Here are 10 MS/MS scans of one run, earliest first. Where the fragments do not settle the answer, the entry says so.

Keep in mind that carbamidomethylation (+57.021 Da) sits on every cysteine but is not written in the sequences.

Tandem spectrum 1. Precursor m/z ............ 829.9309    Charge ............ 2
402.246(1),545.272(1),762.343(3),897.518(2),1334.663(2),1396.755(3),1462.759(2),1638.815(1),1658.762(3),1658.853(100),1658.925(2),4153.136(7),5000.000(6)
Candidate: FDREVDIGIPDAVGR (prob. 60%) / something unlisted (prob. 40%)
What each peak is: 1658.85 = prec, 1396.76 = y13, 762.34 = b6, 897.52 = y9, 402.25 = y4

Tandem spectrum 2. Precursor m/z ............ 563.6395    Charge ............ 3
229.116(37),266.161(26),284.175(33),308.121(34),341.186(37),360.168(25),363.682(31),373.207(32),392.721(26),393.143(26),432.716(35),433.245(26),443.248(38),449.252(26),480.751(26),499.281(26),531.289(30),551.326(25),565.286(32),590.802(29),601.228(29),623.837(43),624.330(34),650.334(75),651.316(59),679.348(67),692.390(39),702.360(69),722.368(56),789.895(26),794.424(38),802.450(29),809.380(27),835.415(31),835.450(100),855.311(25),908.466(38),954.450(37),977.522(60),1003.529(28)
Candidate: IISEPTAAALAYGFHK (prob. 90%)
Explained intensity: 36%
Cleavages seen: 6 of 15
What each peak is: 835.45 = y7, 679.35 = y13-H2O^2, 977.52 = y9, 651.32 = y5, 722.37 = y6, 623.84 = y12^2, 443.25 = b4, 341.19 = internal-PTAA, 284.18 = y2, 480.75 = y9-NH3^2, 266.16 = y2-H2O

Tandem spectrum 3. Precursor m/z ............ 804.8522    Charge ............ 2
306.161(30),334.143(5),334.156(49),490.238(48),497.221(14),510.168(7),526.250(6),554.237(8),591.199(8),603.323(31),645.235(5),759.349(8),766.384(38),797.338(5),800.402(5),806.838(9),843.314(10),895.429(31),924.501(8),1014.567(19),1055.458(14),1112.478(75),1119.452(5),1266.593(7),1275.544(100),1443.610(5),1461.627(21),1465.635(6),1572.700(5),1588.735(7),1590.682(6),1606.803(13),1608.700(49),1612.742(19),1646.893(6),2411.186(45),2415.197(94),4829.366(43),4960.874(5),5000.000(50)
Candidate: FWYGCEYLGNSGR (prob. 99%)
Explained intensity: 59%
Cleavages seen: 8 of 12
What each peak is: 1275.54 = y11, 1112.48 = y10, 334.16 = b2, 1608.70 = prec, 490.24 = y5, 766.38 = y7, 895.43 = y8, 603.32 = y6, 306.16 = a2, 1461.63 = y12, 1055.46 = y9, 497.22 = b3, 843.31 = b6, 554.24 = b4, 510.17 = internal-YGCE, 526.25 = a4, 1443.61 = y12-H2O, 1119.45 = b8

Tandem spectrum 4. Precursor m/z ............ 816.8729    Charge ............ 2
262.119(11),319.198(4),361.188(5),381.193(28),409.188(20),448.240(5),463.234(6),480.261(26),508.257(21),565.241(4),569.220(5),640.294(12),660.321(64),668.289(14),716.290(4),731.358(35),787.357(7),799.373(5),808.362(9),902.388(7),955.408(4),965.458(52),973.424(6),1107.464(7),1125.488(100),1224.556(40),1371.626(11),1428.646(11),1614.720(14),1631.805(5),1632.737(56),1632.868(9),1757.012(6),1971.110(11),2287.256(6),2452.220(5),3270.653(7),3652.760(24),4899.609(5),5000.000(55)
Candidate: GFGFVCFSAPDEATK (prob. 99%)
Explained intensity: 74%
Cleavages seen: 9 of 14
What each peak is: 1125.49 = y10, 660.32 = y6, 1632.74 = prec, 965.46 = y9, 1224.56 = y11, 731.36 = y7, 381.19 = a4, 480.26 = a5, 508.26 = b5, 409.19 = b4, 668.29 = b6, 640.29 = a6, 1428.65 = y13, 262.12 = b3, 1371.63 = y12, 808.36 = prec-NH3^2, 902.39 = b8, 973.42 = b9, 448.24 = y4, 955.41 = b9-H2O, 319.20 = y3

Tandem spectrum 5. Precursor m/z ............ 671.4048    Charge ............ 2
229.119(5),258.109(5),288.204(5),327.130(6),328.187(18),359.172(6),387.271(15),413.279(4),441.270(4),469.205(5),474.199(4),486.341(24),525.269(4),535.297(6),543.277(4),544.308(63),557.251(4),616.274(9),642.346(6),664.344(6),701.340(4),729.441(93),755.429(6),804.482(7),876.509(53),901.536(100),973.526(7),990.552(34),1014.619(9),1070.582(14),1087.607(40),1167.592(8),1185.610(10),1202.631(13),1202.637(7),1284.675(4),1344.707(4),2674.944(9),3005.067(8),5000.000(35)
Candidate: IDVIPSASSLVIK (prob. 90%)
Explained intensity: 23%
Cleavages seen: 4 of 12
What each peak is: 901.54 = y9, 328.19 = b3, 1014.62 = y10, 804.48 = y8, 229.12 = b2, 413.28 = a4, 543.28 = internal-PSASSL, 441.27 = b4

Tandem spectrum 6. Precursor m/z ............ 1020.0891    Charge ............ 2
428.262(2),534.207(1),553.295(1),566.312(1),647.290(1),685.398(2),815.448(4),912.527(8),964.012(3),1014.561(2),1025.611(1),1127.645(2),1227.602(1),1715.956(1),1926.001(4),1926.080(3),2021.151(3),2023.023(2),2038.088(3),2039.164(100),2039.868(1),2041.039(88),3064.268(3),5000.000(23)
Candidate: LPLQDVYKINGIGTVPVGR (prob. 35%) / LPLQDVYKIGNIGTVPVGR (prob. 20%) / something unlisted (prob. 45%)
What each peak is, taking the likeliest candidate: 2039.16 = prec, 1926.08 = y18, 428.26 = y4, 685.40 = y7, 1715.96 = y16

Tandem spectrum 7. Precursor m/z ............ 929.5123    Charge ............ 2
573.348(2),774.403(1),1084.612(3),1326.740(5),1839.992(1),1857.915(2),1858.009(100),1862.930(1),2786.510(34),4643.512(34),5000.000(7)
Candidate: AVFVDLEPSVIDEIRR (prob. 60%) / something unlisted (prob. 40%)
What each peak is: 1858.01 = prec, 1326.74 = y11, 1084.61 = y9, 573.35 = y4, 774.40 = b7

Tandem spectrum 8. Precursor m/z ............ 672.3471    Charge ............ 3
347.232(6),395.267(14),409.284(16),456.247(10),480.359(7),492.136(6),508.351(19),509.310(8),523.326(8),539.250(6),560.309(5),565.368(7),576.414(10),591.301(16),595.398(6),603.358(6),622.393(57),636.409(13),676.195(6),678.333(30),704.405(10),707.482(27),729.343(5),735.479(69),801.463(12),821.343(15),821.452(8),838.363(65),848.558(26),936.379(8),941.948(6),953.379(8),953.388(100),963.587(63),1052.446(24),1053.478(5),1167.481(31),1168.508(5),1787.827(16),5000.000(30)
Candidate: LPVVVGGLLDVDCSEDSIK (prob. 99%)
Explained intensity: 76%
Cleavages seen: 12 of 18
What each peak is: 953.39 = y8, 735.48 = b8, 838.36 = y7, 963.59 = b10, 622.39 = b7, 1167.48 = y10, 678.33 = y6, 707.48 = a8, 848.56 = b9, 1052.45 = y9, 508.35 = b5, 409.28 = b4, 591.30 = y5, 821.34 = y7-NH3, 395.27 = internal-PVVV, 936.38 = y8-NH3, 509.31 = internal-PVVVGG, 565.37 = b6, 347.23 = y3

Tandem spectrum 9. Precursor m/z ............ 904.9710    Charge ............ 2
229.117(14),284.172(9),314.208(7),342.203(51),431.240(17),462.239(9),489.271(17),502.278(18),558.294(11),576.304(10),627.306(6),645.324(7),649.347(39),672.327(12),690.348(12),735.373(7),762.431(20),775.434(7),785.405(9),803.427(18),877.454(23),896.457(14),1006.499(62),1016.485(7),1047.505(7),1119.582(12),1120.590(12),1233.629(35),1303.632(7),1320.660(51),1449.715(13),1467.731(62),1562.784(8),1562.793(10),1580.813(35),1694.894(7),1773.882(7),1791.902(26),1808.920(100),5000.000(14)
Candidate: DLLFSNIEDIFAFHK (prob. 99%)
Explained intensity: 86%
Cleavages seen: 12 of 14
What each peak is: 1808.92 = prec, 1006.50 = y8, 1467.73 = y12, 1320.66 = y11, 342.20 = b3, 649.35 = y5, 1233.63 = y10, 1580.81 = y13, 877.45 = y7, 762.43 = y6, 803.43 = b7, 502.28 = y4, 489.27 = b4, 431.24 = y3, 229.12 = b2, 896.46 = prec-NH3^2, 1449.72 = y12-H2O, 690.35 = b6, 1120.59 = y9+i, 1119.58 = y9, 558.29 = b5-H2O, 576.30 = b5, 1562.79 = y13-H2O, 462.24 = internal-LFSN, 284.17 = y2, 775.43 = a7, 1303.63 = y11-NH3, 314.21 = a3, 1047.51 = b9

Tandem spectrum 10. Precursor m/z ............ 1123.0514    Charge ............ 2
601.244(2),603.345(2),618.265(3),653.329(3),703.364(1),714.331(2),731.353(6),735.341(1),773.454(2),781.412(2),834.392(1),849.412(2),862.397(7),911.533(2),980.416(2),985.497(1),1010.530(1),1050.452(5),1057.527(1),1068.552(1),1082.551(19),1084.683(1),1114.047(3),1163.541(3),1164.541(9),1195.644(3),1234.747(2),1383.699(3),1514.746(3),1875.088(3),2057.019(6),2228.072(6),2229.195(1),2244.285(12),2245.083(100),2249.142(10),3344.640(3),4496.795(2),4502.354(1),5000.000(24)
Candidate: MGPFGQIMGMIPGFGTEFISK (prob. 90%)
Explained intensity: 65%
Cleavages seen: 9 of 20
What each peak is: 2245.08 = prec, 1082.55 = y10, 862.40 = b8, 2057.02 = y19, 731.35 = b7, 1050.45 = b10, 1163.54 = b11, 618.27 = b6, 1514.75 = y14, 1195.64 = y11, 1383.70 = y13, 1114.05 = prec-H2O^2, 714.33 = b7-NH3, 781.41 = y7, 601.24 = b6-NH3, 985.50 = y9, 1057.53 = y20^2, 703.36 = a7

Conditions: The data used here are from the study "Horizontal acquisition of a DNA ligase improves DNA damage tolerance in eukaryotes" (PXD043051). organism=Adineta vaga. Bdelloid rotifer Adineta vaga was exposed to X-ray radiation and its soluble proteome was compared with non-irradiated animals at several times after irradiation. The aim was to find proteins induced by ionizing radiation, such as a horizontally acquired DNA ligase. The sample: material: whole animal soluble protein extract. Proteins were cut into peptides with trypsin. Run on timsTOF Pro.